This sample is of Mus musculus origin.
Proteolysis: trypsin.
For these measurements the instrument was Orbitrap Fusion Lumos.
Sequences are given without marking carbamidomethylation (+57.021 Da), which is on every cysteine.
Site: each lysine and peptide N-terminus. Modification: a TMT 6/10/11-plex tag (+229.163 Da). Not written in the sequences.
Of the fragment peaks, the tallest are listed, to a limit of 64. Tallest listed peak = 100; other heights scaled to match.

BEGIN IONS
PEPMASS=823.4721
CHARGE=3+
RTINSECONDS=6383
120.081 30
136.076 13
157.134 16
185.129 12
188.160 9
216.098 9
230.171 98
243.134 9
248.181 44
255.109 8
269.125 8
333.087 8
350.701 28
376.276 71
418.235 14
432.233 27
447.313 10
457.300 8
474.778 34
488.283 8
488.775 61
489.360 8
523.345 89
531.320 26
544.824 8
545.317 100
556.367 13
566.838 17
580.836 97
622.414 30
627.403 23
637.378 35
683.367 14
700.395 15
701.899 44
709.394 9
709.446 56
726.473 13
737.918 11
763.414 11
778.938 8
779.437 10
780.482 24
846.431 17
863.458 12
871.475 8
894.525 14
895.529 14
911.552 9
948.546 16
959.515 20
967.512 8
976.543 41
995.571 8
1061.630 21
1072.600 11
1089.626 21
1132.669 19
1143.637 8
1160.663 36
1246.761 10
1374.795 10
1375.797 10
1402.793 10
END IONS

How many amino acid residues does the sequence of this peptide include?
Peptide length = 18 residues.

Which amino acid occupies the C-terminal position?
K, that is, lysine.

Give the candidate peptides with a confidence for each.
#1 ARNEYLLALEATNASVFK | 99%

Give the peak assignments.
imm. F: 120.081
imm. Y: 136.076
int. LA-CO: 157.134
int. LA: 185.129
int. TN: 216.098
cleaved tag: 230.171
int. LE: 243.134
b(4)²⁺: 350.701
y(1): 376.276
b(5)²⁺: 432.233
b(6)²⁺: 488.775
y(2): 523.345
b(7)²⁺: 545.317
b(8)²⁺: 580.836
y(3): 622.414
b(9)²⁺: 637.378
b(4)-NH3: 683.367
b(4): 700.395
b(10)²⁺: 701.899
y(4): 709.446
b(12)-H2O²⁺: 778.938
b(12)-H2O²⁺ isotope: 779.437
y(5): 780.482
b(5)-NH3: 846.431
b(5): 863.458
b(14)-H2O²⁺: 871.475
y(6): 894.525
y(6) isotope: 895.529
a(6): 948.546
b(6)-NH3: 959.515
b(6): 976.543
y(7): 995.571
a(7): 1061.630
b(7)-NH3: 1072.600
b(7): 1089.626
a(8): 1132.669
b(8)-NH3: 1143.637
b(8): 1160.663
a(10): 1374.795
a(10) isotope: 1375.797
b(10): 1402.793